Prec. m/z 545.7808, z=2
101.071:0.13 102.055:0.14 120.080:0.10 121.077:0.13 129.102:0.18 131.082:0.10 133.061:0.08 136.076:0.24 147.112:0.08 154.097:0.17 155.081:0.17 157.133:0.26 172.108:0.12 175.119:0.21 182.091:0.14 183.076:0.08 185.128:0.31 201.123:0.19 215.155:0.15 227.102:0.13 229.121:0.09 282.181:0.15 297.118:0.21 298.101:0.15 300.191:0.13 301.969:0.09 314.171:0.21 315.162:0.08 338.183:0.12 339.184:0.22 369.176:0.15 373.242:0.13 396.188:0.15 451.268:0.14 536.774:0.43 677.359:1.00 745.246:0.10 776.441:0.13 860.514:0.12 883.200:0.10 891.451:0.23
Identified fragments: 175.119 = y1; 338.183 = y2; 451.268 = y3; 677.359 = y5; 339.184 = y5++; 776.441 = y6; 891.451 = y7; 182.091 = b2-H2O; 183.076 = b2-NH3; 297.118 = b3-H2O; 298.101 = b3-NH3; 396.188 = b4-H2O; 101.071 = a1; 172.108 = a2; 536.774 = parent-H2O++; 227.102 = internal PE; 102.055 = immonium E; 136.076 = immonium Y
Peptide: QADVPEIYR
Confidence: 0.99
Could also be: none
Mods: none
Precursor mass error: +1.4 ppm
Explained intensity: 55%
Backbone bonds with an ion: 6 of 8
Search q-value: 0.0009
Species: Physcomitrium patens

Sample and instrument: The sample material stems from Physcomitrium patens. Enzymatic digestion was performed using trypsin. Run on Q Exactive, fragmented with HCD.